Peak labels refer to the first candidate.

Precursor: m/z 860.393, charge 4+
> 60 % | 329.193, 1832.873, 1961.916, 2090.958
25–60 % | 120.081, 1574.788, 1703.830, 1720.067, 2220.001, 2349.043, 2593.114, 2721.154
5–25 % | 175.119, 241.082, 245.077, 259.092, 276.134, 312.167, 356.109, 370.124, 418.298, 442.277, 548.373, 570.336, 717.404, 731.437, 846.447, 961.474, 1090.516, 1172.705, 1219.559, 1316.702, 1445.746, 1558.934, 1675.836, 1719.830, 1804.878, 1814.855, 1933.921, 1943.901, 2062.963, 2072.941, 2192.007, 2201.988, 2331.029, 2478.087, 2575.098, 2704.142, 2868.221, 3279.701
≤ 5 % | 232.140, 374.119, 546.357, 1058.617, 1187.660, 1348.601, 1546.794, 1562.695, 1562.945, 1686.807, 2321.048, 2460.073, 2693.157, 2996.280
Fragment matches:
mz,ion
120.08,F immonium
175.12,y(1)
232.14,y(2)
241.08,int EE-H2O
245.08,int ED
259.09,int EE
276.13,int FQ
312.17,y(3)-NH3
329.19,y(3)
356.11,int EED-H2O
374.12,int EED
418.30,b(1)
442.28,y(4)
546.36,b(2)
570.34,y(5)
717.40,y(6)
731.44,b(4)
846.45,y(7)
961.47,y(8)
1090.52,y(9)
1187.66,b(7)
1219.56,y(10)
1316.70,b(8)
1348.60,y(11)
1445.75,b(9)
1546.79,a(10)
1574.79,b(10)
1675.84,a(11)
1686.81,b(11)-NH3
1703.83,b(11)
1804.88,a(12)
1814.86,b(12)-H2O
1832.87,b(12)
1933.92,a(13)
1943.90,b(13)-H2O
1961.92,b(13)
2062.96,a(14)
2072.94,b(14)-H2O
2090.96,b(14)
2192.01,a(15)
2201.99,b(15)-H2O
2220.00,b(15)
2321.05,a(16)
2331.03,b(16)-H2O
2349.04,b(16)
2460.07,b(17)-H2O
2478.09,b(17)
2575.10,b(18)-H2O
2593.11,b(18)
2704.14,b(19)-H2O
Call: [+304.2071]-LQANWNREEEEEEEEEEDEFQIPGR (prob. 99%)
Elemental formula: C139[13C]7H217N37[15N]2O57
Source protein: Spartin (Spart, E9PT90)
Taxon: Rattus norvegicus
Precursor neutral mass: 3437.543 Da

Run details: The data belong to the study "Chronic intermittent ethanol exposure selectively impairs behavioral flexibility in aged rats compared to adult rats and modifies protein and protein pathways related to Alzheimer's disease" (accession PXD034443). The sample analysed here came from Rattus norvegicus. Sample conditions: material: hippocampus; time: aged (70 weeks old at start); tmt mix: ethanol gavage and water gavage rats; fraction: 9. For digestion, trypsin was used. Note that the instrument was Q Exactive HF.